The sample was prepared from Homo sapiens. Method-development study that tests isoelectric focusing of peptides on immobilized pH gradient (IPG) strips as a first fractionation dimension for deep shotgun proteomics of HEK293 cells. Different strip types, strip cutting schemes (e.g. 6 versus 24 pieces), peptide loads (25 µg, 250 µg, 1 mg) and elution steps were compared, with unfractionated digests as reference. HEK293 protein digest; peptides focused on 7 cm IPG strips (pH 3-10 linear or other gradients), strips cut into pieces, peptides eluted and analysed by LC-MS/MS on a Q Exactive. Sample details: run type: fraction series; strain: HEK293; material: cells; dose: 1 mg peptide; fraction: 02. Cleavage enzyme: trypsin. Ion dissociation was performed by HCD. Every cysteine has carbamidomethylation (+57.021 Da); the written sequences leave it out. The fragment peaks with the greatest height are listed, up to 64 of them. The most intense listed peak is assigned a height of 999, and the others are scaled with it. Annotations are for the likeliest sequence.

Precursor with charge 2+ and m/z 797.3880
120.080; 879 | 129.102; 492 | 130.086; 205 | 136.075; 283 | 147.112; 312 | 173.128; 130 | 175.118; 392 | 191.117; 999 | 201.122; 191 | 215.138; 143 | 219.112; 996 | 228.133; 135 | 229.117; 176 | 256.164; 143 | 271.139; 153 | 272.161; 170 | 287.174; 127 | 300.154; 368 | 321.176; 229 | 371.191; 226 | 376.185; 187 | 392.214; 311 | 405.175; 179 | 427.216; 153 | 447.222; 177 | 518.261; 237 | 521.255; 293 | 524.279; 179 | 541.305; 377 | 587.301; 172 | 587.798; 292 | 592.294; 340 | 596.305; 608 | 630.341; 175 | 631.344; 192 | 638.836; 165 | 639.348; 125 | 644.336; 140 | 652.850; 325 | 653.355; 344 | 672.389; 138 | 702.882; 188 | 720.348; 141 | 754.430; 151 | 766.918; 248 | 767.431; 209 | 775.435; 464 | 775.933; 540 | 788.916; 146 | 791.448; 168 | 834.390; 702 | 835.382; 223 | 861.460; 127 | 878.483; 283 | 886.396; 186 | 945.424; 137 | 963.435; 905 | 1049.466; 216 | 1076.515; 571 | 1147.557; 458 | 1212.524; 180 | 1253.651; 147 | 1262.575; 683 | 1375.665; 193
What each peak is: 120.080 = immonium F, 129.102 = y1-18, 130.086 = y1-17, 147.112 = y1, 191.117 = a2, 201.122 = int(LD-28), 219.112 = b2, 229.117 = int(LD), 300.154 = int(LDA), 321.176 = y3, 376.185 = int(FLD), 392.214 = y4, 447.222 = b4, 518.261 = b5, 521.255 = y5, 592.294 = y6, 631.344 = b6, 720.348 = y7, 834.390 = y8, 945.424 = y9-18, 963.435 = y9, 1076.515 = y10, 1147.557 = y11, 1262.575 = y12, 1375.665 = y13
Shortlist:
#1 AFLDALQ(+0.98)NQAEASSK | 85%
#2 AFLDALQN(+0.98)QAEASSK | 15%
Same sequence; the site is what is uncertain.
Modified residues: deamidation on Q7 | Chemical formula: C68H108N18O26 | Intensity explained: 54% | Bond coverage: 12 of 14 | Source protein: Heat shock protein 75 kDa, mitochondrial (TRAP1, Q12931) | Protein positions: 182-196 | Taxon: Homo sapiens | Observed mass: 1592.761 Da